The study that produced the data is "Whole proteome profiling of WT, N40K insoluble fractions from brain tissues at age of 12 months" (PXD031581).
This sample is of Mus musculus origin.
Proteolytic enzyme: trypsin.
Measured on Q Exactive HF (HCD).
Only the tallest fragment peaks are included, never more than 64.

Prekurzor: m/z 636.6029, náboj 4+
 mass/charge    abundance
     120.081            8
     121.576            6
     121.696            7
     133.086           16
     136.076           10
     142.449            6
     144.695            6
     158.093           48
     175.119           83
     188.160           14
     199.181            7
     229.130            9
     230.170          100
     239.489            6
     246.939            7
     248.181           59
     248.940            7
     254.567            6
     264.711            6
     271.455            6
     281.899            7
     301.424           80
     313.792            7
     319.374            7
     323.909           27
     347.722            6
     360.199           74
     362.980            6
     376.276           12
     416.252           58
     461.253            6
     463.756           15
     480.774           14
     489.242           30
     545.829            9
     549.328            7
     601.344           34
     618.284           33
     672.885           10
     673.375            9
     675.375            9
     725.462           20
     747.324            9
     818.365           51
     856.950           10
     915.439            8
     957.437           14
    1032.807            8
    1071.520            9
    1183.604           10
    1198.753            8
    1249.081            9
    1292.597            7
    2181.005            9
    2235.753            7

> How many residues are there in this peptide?
19 residues in total.

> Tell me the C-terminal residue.
The residue is arginine (R).

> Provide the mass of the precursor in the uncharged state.
2542.382 Da, from (m/z − 1.00728) × 4.

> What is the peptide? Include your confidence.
{"[+229.1629]-K[+229.1629]EDELQAALLRAEEEGGAR": 0.99}

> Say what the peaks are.
175.119 (y1), 360.199 (y4), 489.242 (y5), 618.284 (y6), 747.324 (y7), 818.365 (y8), 856.950 (y16++), 416.252 (b3++), 480.774 (b4++), 601.344 (b6++), 158.093 (y1-NH3), 229.130 (y2-NH3), 957.437 (y9-NH3), 1183.604 (y11-NH3), 230.170 (intact tag)

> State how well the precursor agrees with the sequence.
The calculated value is m/z 636.6012, and the resulting error is +2.7 ppm.

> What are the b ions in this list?
b3, b4 and b6.

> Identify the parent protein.
Myosin-14 (Myh14, Q6URW6), residues 1109 to 1127.

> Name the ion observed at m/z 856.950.
m/z 856.950 is y16++: the last 16 residues (ELQAALLRAEEEGGAR), charge 2+.